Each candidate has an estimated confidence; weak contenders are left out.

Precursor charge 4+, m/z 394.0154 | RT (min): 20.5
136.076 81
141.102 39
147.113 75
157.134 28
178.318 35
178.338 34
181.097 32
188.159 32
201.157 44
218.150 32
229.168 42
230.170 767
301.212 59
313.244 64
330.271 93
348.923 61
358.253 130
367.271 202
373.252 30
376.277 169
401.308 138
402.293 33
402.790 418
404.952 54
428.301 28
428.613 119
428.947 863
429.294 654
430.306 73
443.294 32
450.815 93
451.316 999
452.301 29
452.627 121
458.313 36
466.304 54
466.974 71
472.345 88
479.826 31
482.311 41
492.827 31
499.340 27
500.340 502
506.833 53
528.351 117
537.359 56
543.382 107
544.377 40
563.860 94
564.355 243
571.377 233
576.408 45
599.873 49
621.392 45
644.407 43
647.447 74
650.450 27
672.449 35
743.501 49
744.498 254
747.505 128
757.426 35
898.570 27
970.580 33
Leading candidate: K(tmt)AAATPAK(tmt)K(tmt), 90%
Elemental formula: C63[13C]12H132N15[15N]3O17 | Error: -0.4 ppm | Intensity explained: 47% | Protein match: Nucleolin (NCL, P19338) | Location: 88-96 | Organism: Homo sapiens | Neutral mass: 1572.032 Da | Order not fixed by the main ion series: K1-A3
Marked peaks:
- tag ion, 230.17
- y4+++, 301.21
- a1, 330.27
- y2++, 367.27
- y1, 376.28
- a2, 401.31
- y3++, 402.79
- y4++, 451.32
- a3, 472.35
- b3, 500.34
- y6-H2O++, 528.35
- y6++, 537.36
- a4, 543.38
- b4, 571.38

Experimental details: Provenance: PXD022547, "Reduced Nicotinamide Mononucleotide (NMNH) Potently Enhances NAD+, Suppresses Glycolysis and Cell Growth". The analysed material came from Homo sapiens. The study tests whether reduced nicotinamide mononucleotide (NMNH) raises NAD+ and NADH more strongly than NMN and how it affects glycolysis, the TCA cycle and cell growth. Proteomics of human cultured cells treated with NMNH or control used TMT sixplex labelling, so each run holds a mix of conditions, apparently split into HPLC fractions. Proteolysis: trypsin. Instrument: Orbitrap Fusion Lumos (fragmentation by HCD).